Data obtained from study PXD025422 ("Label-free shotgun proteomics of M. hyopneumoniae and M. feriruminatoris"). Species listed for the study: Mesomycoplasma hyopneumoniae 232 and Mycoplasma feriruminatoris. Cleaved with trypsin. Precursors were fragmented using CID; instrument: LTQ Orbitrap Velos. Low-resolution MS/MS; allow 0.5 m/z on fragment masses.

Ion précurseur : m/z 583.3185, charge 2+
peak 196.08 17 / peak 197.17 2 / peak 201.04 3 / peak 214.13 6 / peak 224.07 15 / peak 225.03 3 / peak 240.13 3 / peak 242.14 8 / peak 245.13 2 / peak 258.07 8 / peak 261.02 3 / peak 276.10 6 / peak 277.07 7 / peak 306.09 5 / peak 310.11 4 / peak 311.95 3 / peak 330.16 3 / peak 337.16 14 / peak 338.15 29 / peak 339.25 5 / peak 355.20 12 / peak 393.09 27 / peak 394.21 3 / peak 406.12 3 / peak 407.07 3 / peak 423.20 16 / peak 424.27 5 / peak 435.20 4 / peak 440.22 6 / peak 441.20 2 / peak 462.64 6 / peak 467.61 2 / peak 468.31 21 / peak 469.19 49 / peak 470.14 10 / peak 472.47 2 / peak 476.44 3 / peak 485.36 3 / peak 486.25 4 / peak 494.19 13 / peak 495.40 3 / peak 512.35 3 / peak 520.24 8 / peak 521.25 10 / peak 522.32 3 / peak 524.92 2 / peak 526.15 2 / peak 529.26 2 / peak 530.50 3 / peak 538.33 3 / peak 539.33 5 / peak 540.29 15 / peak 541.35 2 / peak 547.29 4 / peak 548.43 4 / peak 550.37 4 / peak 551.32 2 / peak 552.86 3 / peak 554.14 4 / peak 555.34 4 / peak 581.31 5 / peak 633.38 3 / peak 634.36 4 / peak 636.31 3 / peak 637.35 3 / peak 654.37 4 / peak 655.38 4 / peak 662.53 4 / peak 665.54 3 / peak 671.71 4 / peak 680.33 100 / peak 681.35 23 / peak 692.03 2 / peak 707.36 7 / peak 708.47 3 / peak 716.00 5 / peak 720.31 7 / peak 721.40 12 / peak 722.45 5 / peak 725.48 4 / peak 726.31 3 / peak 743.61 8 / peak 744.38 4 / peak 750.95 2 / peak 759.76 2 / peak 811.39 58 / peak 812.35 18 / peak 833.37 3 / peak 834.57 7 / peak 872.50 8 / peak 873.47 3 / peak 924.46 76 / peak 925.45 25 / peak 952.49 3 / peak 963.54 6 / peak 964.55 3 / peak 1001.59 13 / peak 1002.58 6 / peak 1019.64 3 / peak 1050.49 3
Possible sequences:
1) QLLMVSAFEK [high]
Mods: none | Calculated monoisotopic mass: 1164.6213 Da | Bond coverage: 7 of 9 | From protein: Aspartate--tRNA ligase (aspS, Q601R4) | Position in protein: 193-202
Annotated peaks:
a2 214.13
b2-H2O 224.07
b2 242.14
y2 276.10
b3-H2O 337.16
b3-NH3 338.15
b3 355.20
y3 423.20
y3 13C 424.27
b4-H2O 468.31
b4-NH3 469.19
b4-NH3 13C 470.14
b4 486.25
y4 494.19
y5 581.31
b6-H2O 654.37
y6 680.33
y6 13C 681.35
b7-H2O 725.48
y7 811.39
y7 13C 812.35
b8-H2O 872.50
y8 924.46
y8 13C 925.45